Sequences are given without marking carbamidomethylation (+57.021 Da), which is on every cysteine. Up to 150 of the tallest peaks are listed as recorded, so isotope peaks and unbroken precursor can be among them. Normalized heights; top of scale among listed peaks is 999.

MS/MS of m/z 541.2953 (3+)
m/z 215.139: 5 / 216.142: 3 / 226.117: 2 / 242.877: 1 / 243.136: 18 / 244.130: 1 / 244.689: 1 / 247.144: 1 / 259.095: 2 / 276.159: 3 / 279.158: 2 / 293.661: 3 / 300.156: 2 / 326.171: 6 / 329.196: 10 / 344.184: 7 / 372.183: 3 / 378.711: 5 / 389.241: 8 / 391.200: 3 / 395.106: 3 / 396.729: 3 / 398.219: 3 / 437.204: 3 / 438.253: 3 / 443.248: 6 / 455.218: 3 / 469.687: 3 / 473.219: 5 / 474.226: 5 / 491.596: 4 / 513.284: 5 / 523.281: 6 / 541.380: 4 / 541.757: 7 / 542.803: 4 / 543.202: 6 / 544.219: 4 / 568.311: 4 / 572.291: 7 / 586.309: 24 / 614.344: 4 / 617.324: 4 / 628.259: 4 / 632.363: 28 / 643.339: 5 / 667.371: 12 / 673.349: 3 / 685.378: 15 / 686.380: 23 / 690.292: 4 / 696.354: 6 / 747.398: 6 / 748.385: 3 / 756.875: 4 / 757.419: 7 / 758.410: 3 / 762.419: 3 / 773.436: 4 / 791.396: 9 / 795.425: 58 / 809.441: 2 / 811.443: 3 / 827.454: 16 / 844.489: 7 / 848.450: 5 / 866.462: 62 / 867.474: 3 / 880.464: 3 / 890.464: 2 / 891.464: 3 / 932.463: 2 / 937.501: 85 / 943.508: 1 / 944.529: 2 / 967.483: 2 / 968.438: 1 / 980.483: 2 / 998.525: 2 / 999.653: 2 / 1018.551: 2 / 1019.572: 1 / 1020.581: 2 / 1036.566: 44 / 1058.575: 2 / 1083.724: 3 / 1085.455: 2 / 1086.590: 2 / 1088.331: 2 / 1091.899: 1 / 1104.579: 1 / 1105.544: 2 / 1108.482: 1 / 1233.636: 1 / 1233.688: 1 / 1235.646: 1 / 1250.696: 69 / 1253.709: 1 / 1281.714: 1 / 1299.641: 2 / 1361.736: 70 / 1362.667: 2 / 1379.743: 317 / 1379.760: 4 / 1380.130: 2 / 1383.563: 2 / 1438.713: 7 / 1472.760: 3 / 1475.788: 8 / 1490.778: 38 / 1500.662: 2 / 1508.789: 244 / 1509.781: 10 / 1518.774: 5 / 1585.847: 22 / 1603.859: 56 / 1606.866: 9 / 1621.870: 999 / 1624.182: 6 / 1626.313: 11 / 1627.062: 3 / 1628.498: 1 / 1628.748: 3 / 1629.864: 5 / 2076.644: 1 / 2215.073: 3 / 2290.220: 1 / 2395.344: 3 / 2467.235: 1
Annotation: y2 +EK 276.159 | y3 +L 389.241 | y5 +DK 632.363 | y6 +Y 795.425 | y6++ 398.219 | y7 +A 866.462 | y8 +A 937.501 | y9 +V 1036.566 | y10 +K[hydroxyisobutyryl] 1250.696 | y11 +E 1379.743 | y12 +E 1508.789 | b2 +LE 243.136 | b4 +EK[hydroxyisobutyryl] 586.309 | b4++ 293.661 | b5 +V 685.378 | b6++ +A 378.711 | b7 +A 827.454 | b9 +YD 1105.544 | b10 +K 1233.636 | b10++ 617.324 | y7-H2O 848.450 | y9-H2O 1018.551 | y11-H2O 1361.736 | y12-H2O 1490.778 | b5-H2O 667.371 | b7-H2O 809.441 | a2 215.139 | a3 344.184 | precursor++ 811.443 | precursor 1621.870 | int DK 244.130 | int EE 259.095 | int EK[hydroxyisobutyryl]V 443.248 | int EEK[hydroxyisobutyryl]V 572.291 | y12 13C 1509.781
Call: LEEK[hydroxyisobutyryl]VAAYDKLEK
ID confidence: very likely, 85%
Also possible: none of these - long shot, 15%
Modifications: hydroxyisobutyrylation on K4 | Theoretical neutral mass: 1620.8611 Da | Precursor mass error: +1.9 ppm | Bond coverage: 11 of 12 | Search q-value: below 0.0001 | Protein: Myosin-9 (Myh9, Q8VDD5) | Location: 1401-1413 | Organism: Mus musculus | Neutral mass: 1620.864 Da | Order not shown by the fragments: E12-K13

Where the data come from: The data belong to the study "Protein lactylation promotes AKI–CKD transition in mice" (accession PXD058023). The origin of the sample is Mus musculus. Sample conditions: material: kidney. The peptides come from proteins digested with trypsin. The measurements were made on timsTOF Pro. Peaks come from MaxQuant's processed lists, in which most multiply charged fragments are given as 1+.